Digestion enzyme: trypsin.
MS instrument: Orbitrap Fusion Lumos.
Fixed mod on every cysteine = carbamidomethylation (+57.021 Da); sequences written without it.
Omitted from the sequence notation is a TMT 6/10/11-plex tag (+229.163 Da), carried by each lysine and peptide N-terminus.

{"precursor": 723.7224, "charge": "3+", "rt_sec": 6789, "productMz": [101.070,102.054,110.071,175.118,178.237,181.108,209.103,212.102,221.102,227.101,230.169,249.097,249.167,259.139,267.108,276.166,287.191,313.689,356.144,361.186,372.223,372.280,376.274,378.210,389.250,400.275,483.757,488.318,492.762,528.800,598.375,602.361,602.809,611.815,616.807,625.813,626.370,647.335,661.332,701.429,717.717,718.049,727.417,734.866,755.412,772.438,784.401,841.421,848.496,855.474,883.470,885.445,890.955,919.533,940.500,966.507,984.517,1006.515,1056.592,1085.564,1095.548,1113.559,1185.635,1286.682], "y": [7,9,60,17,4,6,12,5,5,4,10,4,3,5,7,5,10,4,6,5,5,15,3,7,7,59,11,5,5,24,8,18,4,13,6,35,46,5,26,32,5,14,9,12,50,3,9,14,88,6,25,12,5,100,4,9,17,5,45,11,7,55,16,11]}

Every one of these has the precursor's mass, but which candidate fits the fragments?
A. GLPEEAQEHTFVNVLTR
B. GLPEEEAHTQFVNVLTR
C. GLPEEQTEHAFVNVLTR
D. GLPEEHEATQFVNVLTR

Result: C, GLPEEQTEHAFVNVLTR.

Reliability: 0.99
Fragment annotation: 101.070 is imm Q; 102.054 is imm E; 110.071 is imm H; 175.118 is y1; 181.108 is HA-28 internal; 209.103 is HA internal; 227.101 is PE internal; 230.169 is whole tag; 249.097 is EH-18 internal; 259.139 is y2-17; 267.108 is EH internal; 276.166 is y2; 287.191 is b1; 356.144 is PEE internal; 361.186 is FVN internal; 372.223 is y3-17; 372.280 is a2; 389.250 is y3; 400.275 is b2; 488.318 is y4; 528.800 is y9^2; 598.375 is a4; 602.361 is y5; 616.807 is b9-18^2; 625.813 is b9^2; 626.370 is b4; 661.332 is b10^2; 701.429 is y6; 717.717 is parent-18^3; 718.049 is parent-17^3; 727.417 is a5; 734.866 is b11^2; 755.412 is b5; 784.401 is b12^2; 841.421 is b13^2; 848.496 is y7; 855.474 is a6; 883.470 is b6; 885.445 is y15^2; 890.955 is b14^2; 919.533 is y8; 966.507 is b7-18; 984.517 is b7; 1056.592 is y9; 1085.564 is a8; 1095.548 is b8-18; 1113.559 is b8; 1185.635 is y10; 1286.682 is y11